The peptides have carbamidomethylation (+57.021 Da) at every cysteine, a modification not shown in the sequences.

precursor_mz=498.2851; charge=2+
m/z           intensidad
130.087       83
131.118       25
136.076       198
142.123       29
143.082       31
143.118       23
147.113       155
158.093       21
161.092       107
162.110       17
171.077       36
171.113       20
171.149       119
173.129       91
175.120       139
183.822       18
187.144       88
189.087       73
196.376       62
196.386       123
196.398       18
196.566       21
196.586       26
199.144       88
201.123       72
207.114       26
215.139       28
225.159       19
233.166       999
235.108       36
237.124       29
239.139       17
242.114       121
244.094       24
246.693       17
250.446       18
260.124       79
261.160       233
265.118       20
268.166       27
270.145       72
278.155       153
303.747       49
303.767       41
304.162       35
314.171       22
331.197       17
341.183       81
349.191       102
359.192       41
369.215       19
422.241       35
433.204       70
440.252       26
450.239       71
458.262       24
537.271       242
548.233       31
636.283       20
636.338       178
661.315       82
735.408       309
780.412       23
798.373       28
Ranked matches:
  FIVVSTAMK (secure)
Molecular formula: C46H78N10O12S
Intensity explained: 58%
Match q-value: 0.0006
Measured neutral mass: 994.556 Da
Annotation: a2 = 233.166, y7 = 735.408, y5 = 537.271, b2 = 261.160, y6 = 636.338, y1 = 147.113, y2 = 278.155, internal STA-H2O = 242.114, internal VV-CO = 171.149, y3 = 349.191, internal VV = 199.144, y1-NH3 = 130.087, internal STA = 260.124, y4 = 450.239, internal VSTA = 359.192
Apparently also in the isolation window: TSLQDFHLDEER, charge 3, m/z 497.24; its peaks: y1 = 175.120, b2 = 189.087, y2 = 304.162, y3 = 433.204, y4 = 548.233, y5 = 661.315, y6 = 798.373

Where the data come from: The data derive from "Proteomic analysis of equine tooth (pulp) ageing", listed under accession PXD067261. Sampled organism(s): Equus caballus. Digestion of the proteins employed trypsin. Acquisition instrument: Q Exactive HF.